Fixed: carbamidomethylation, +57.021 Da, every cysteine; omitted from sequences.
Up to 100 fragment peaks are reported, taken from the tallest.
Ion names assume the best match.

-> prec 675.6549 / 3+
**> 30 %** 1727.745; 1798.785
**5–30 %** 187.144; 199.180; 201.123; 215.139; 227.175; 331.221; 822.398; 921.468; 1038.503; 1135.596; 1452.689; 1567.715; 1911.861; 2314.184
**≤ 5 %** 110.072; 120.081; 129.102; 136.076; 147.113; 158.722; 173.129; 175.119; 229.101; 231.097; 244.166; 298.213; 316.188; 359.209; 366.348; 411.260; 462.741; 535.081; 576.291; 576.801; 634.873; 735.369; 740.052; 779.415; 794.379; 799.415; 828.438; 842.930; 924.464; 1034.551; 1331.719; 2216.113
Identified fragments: {"y1 +R": 175.119, "y2 +R": 331.221, "y7": 924.464, "y7²⁺": 462.741, "y9²⁺ +ID": 576.801, "y12 +GNE": 1452.689, "y13 +D": 1567.715, "y14 +C": 1727.745, "y15 +A": 1798.785, "y16 +L": 1911.861, "b2 +LL": 227.175, "b3 +A": 298.213, "a2": 199.180, "F immonium": 120.081}
Proposed sequence: LLACDGNEIDTMFVDRR (99%)
Precursor error: -1.3 ppm
Intensity explained: 65%
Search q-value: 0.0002
Source protein: Phosphatidylserine lipase ABHD16A (ABHD16A, O95870)
Protein positions: 255-271
Species: Homo sapiens

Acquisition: Sample organism: Homo sapiens. Sample conditions: strain: HCT116; material: cells; treatment: DSP crosslinking; extract: immunoprecipitation, on-bead tryptic digest. Proteolysis was carried out with trypsin. Instrument for these spectra: Q Exactive Plus. The peak lists were processed by MaxQuant, which moves fragments of known charge to their 1+ m/z.